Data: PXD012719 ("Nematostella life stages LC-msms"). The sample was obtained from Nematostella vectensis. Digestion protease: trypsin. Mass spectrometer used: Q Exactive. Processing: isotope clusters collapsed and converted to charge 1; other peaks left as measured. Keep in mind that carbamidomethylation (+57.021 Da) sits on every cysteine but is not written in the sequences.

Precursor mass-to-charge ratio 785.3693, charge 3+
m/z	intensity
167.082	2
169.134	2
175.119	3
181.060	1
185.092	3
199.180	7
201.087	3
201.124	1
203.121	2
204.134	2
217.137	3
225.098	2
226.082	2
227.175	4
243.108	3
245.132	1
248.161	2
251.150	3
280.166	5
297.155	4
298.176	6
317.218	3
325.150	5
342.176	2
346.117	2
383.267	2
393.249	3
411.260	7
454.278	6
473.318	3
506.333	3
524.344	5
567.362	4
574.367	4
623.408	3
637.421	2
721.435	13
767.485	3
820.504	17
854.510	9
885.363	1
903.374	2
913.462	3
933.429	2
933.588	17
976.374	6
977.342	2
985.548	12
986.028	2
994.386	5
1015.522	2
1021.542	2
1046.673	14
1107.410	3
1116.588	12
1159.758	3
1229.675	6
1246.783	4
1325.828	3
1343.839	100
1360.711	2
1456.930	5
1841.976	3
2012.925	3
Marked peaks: {"y_2+": 204.134, "y_3+": 317.218, "y_4+": 454.278, "y_5+": 567.362, "y_8+": 854.510, "y_9+": 985.548, "y_10+": 1116.588, "y_11+": 1229.675, "y_12+": 1360.711, "y_16++": 933.429, "y_17+": 2012.925, "b_2+": 243.108, "b_3+": 342.176, "b_8+": 994.386, "b_2-H2O+": 225.098, "b_2-NH3+": 226.082, "b_3-NH3+": 325.150, "b_8-H2O+": 976.374, "b_9-H2O+": 1107.410, "int. CAN": 346.117}
Top hit: QNVFCANCMLMMSSILHLGK
Confidence: 0.99
Formula: C99H164N28O28S5
Cleavages seen: 12 of 19
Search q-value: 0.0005
Organism: Nematostella vectensis
Precursor neutral mass: 2353.086 Da